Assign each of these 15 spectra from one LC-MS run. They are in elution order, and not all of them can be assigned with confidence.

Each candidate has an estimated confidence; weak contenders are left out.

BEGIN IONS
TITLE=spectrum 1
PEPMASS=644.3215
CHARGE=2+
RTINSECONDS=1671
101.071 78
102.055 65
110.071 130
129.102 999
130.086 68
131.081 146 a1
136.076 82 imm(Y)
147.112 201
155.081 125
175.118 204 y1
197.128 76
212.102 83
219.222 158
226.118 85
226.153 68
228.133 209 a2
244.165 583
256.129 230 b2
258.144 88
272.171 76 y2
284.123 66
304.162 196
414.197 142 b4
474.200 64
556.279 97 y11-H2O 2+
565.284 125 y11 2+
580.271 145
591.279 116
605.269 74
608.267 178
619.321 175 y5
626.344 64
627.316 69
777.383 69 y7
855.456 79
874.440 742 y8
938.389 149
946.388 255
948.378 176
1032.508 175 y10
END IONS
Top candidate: (cam)-TPGTPGTPSYPR
Estimated probability: 85%
Chemical formula: C56H86N16O19 | Theoretical neutral mass: 1286.6255 Da | Explained intensity: 36% | Measured neutral mass: 1286.628 Da | Residues the ladder does not order: G3-T4, G6-T7, P8-Y10

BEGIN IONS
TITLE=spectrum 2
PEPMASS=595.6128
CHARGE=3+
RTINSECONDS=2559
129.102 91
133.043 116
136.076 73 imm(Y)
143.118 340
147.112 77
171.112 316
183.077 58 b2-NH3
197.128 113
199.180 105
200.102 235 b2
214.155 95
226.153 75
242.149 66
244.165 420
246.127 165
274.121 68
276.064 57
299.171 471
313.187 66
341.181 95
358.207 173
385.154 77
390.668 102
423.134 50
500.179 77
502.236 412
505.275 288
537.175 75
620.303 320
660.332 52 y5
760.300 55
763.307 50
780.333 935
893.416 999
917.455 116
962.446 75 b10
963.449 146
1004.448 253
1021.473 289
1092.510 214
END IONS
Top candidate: QASHAQ(-nh3)LGDAYDQEIR
Estimated probability: 20%
Other possibilities: VTLLDASEYEC(cam)EVEK (10%); Q(-nh3)ASHAQLGDAYDQEIR (5%)
Measured neutral mass: 1783.817 Da

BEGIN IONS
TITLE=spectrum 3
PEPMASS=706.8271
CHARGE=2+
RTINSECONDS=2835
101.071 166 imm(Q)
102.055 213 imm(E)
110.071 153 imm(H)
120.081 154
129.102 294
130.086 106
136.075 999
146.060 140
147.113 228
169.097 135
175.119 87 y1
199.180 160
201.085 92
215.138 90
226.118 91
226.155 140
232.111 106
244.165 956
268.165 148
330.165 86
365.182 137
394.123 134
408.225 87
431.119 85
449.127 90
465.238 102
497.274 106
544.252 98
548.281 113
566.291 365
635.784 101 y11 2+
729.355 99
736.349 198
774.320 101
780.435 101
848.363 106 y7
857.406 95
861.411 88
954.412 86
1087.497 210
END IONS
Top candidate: AAHDAVAQEGQC(cam)R
Estimated probability: 50%
Measured neutral mass: 1411.640 Da

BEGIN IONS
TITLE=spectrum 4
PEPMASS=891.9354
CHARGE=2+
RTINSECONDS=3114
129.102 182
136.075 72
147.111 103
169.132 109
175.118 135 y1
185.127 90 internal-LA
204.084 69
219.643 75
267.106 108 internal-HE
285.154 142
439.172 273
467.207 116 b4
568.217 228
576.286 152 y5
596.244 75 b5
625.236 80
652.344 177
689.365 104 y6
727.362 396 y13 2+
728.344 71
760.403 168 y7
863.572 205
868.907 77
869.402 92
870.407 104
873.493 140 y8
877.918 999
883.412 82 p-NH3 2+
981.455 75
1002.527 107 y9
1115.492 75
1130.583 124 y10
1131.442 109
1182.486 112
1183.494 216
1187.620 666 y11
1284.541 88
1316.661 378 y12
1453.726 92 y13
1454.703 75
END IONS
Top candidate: M(ox)T(-h2o)VHEGQELALGC(cam)LAR
Estimated probability: 90%
Chemical formula: C74H123N23O24S2 | Theoretical neutral mass: 1781.8553 Da | Explained intensity: 43% | Measured neutral mass: 1781.856 Da | Residues the ladder does not order: M1-V3, G12-A15

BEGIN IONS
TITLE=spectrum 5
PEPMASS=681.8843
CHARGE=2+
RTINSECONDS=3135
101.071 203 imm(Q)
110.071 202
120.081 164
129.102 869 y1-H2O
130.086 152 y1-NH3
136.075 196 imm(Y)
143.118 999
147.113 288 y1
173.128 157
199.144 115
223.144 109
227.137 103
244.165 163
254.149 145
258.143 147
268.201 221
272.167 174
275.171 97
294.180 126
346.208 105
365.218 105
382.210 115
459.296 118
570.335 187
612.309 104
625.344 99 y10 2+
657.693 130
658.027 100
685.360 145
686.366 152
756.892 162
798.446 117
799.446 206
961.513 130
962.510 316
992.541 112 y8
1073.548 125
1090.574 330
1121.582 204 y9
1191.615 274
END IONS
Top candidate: LKEYQDLLNVK
Estimated probability: 90%
Chemical formula: C62H103N15O19 | Theoretical neutral mass: 1361.7555 Da | Explained intensity: 27% | Measured neutral mass: 1361.754 Da | Residues the ladder does not order: Y4-V10

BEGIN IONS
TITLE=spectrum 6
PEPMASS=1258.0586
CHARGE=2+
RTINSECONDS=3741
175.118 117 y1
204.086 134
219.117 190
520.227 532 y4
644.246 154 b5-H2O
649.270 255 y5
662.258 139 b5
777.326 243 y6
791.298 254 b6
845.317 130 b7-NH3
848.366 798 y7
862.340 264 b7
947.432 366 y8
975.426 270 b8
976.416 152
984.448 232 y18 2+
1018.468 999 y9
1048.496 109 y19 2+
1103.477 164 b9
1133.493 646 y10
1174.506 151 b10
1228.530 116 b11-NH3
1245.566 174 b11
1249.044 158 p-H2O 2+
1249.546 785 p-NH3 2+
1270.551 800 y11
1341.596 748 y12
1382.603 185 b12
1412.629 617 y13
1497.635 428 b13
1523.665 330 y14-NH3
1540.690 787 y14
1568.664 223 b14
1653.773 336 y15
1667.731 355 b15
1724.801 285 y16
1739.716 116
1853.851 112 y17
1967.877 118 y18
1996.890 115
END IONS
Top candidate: C(pyrocam)FEKNEAIQAAHDAVAQEGQC(cam)R
Estimated probability: 70%
Measured neutral mass: 2514.103 Da

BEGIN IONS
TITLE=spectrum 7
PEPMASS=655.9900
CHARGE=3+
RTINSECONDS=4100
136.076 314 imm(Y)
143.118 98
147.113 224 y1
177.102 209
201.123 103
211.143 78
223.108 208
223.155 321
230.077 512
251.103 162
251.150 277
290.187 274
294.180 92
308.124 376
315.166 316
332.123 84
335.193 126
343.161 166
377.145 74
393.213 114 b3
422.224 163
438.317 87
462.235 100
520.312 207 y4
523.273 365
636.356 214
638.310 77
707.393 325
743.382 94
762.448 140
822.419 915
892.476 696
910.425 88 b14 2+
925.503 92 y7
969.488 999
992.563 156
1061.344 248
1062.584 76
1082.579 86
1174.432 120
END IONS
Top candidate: TKYEEENFYLEPYLK
Estimated probability: 75%
Measured neutral mass: 1964.948 Da

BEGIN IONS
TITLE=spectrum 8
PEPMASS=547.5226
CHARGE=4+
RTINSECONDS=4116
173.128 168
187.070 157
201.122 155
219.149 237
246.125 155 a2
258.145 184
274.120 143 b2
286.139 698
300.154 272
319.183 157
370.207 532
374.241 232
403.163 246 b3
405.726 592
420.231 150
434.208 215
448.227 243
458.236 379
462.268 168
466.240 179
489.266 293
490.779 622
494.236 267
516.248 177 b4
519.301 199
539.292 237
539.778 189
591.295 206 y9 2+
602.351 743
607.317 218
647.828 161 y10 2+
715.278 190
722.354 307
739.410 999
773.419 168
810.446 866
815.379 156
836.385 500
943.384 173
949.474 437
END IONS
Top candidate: C(cam)LELFTELAEDK(cam)ENYKK
Estimated probability: 10%
Other possibilities: C(cam)LELFTELAEDKENYK(cam)K (10%); C(cam)LELFTELAE(cam)DKENYKK (5%); C(cam)LELFTELAEDKE(cam)NYKK (5%)
Measured neutral mass: 2186.061 Da

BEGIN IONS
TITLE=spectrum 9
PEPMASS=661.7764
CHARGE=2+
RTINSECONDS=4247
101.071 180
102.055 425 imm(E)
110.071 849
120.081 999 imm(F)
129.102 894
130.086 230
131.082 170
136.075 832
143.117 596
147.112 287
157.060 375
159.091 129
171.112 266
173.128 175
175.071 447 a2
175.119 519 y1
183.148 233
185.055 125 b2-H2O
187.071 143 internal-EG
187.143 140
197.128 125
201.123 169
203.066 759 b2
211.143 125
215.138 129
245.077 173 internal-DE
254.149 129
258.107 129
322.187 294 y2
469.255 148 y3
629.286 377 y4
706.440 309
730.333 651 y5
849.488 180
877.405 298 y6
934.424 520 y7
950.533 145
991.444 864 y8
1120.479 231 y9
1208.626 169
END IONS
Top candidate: SDEGGFTC(cam)FFR
Estimated probability: 99%
Chemical formula: C58H79N15O19S | Theoretical neutral mass: 1321.5397 Da | Explained intensity: 50% | Measured neutral mass: 1321.538 Da | Residues the ladder does not order: S1-D2

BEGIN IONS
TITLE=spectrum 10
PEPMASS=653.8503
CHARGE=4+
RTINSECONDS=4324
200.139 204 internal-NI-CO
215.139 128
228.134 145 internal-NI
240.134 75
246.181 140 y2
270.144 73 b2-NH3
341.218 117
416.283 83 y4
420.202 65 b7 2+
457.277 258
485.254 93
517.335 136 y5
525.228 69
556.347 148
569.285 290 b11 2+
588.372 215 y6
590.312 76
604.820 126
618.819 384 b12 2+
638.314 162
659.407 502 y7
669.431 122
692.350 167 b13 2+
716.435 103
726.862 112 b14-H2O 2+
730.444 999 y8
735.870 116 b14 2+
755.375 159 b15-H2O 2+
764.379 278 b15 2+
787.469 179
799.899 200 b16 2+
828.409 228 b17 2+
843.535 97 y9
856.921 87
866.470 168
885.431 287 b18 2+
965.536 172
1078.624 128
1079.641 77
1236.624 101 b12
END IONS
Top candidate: (cam)-TKEQASHLGGAVFSGAGNIAAATGLVK
Estimated probability: 30%
Other possibilities: TKEQASH(cam)LGGAVFSGAGNIAAATGLVK (20%); TK(cam)EQASHLGGAVFSGAGNIAAATGLVK (15%)
Measured neutral mass: 2611.372 Da

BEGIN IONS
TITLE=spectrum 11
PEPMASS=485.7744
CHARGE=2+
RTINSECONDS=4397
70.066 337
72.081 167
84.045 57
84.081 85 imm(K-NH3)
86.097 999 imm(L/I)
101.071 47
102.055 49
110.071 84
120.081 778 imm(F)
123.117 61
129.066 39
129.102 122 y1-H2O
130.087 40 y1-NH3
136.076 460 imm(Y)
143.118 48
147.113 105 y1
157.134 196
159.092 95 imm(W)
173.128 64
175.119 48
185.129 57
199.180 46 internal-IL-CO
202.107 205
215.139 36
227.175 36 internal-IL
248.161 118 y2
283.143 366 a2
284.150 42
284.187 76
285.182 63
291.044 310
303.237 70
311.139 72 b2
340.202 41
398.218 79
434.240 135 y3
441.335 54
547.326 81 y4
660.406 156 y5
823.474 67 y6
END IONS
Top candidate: FYILWTK
Estimated probability: 99%
Chemical formula: C51H71N9O10 | Theoretical neutral mass: 969.5324 Da | Explained intensity: 63% | Measured neutral mass: 969.534 Da | Residues the ladder does not order: none

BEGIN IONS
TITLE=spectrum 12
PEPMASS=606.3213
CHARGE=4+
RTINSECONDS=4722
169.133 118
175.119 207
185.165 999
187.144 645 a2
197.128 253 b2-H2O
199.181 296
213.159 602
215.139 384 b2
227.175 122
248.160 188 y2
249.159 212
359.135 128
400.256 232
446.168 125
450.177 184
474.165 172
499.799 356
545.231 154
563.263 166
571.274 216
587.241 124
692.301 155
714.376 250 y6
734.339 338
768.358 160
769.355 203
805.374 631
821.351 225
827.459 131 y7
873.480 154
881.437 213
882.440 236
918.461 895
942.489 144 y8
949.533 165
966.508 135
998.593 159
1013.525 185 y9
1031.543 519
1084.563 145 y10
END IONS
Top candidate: LTLYDIAH(cam)TPGVAADLSHIETK
Estimated probability: 35%
Other possibilities: LTLYD(cam)IAHTPGVAADLSHIETK (5%)
Measured neutral mass: 2421.256 Da

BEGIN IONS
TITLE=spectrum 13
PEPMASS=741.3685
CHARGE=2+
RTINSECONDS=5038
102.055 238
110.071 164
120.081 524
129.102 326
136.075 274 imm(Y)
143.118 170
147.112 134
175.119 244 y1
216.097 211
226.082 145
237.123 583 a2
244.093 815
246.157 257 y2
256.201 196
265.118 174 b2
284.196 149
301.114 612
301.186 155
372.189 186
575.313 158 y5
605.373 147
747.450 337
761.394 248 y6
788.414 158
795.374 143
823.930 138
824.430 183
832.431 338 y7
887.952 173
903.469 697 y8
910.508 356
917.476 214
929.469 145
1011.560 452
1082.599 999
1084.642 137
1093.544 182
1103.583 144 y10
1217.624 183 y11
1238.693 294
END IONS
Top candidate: TYNSLAAWLTDAR
Estimated probability: 99%
Chemical formula: C66H100N18O21 | Theoretical neutral mass: 1480.7310 Da | Explained intensity: 29% | Measured neutral mass: 1480.722 Da | Residues the ladder does not order: T1-Y2, S4-L5, L9-D11

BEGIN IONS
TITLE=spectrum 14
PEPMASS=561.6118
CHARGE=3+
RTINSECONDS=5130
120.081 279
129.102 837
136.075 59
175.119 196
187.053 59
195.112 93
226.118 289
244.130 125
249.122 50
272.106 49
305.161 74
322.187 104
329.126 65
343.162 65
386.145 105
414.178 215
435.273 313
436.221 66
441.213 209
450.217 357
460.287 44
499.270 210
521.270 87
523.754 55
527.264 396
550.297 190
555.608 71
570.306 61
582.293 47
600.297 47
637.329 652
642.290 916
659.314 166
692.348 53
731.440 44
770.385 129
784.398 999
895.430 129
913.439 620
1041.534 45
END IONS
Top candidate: unidentified
Measured neutral mass: 1681.814 Da

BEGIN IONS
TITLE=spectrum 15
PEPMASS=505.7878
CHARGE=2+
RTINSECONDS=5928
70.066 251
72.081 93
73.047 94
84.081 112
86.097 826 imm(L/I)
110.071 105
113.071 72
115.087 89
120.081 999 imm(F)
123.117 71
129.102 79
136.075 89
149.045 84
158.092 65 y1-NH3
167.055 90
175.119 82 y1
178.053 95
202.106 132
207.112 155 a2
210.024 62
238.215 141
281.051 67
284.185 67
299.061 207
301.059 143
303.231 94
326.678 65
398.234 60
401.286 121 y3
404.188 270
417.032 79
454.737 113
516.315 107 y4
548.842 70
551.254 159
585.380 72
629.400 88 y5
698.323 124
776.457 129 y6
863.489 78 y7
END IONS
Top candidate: FSFLDILR
Estimated probability: 95%
Chemical formula: C49H75N11O12 | Theoretical neutral mass: 1009.5597 Da | Explained intensity: 45% | Measured neutral mass: 1009.561 Da | Residues the ladder does not order: none

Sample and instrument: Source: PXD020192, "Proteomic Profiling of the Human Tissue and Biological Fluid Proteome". The sample was obtained from Homo sapiens. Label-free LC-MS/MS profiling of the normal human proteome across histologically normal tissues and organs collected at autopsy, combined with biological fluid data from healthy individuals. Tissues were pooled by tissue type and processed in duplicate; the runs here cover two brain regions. Experimental condition: material: frontal cortex; clinical group: normal. Proteins were digested with trypsin. The mass spectrometer used was Q Exactive HF, with HCD as the fragmentation method.